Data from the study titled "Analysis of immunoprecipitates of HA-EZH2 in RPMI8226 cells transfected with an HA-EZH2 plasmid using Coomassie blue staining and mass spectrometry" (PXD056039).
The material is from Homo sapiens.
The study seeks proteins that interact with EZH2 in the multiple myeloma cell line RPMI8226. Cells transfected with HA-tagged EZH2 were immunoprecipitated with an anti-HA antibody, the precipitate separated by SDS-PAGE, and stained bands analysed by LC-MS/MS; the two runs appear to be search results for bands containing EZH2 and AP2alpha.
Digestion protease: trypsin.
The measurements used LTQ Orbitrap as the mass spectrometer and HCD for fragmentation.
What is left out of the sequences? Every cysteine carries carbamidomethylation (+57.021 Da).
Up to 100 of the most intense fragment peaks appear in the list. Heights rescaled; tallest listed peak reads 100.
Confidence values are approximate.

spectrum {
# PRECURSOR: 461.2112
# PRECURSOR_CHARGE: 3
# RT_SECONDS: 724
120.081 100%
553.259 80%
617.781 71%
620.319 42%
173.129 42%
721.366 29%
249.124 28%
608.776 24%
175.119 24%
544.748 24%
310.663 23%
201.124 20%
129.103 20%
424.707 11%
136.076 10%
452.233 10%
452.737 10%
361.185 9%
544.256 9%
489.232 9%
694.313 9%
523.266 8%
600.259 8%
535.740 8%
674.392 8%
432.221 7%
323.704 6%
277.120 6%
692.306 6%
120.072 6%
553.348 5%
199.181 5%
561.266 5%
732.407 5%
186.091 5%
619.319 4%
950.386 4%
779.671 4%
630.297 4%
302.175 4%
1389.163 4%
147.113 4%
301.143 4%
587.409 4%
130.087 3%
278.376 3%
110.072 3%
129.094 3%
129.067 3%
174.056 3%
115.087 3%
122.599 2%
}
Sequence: FEQERMEQER
Match confidence: 99%
Mods: none | Precursor mass error: +1.8 ppm | Explained intensity: 54% | Cleavages seen: 8 of 9 | Species: Homo sapiens | Neutral mass: 1380.612 Da
Annotated peaks:
120.081	F immonium
175.119	y1
249.124	a2
277.120	b2
424.707	y6^2
432.221	y3
489.232	y7^2
544.256	y8-18^2
544.748	y8-17^2
553.259	y8^2
561.266	y4
608.776	y9-18^2
617.781	y9^2
692.306	y5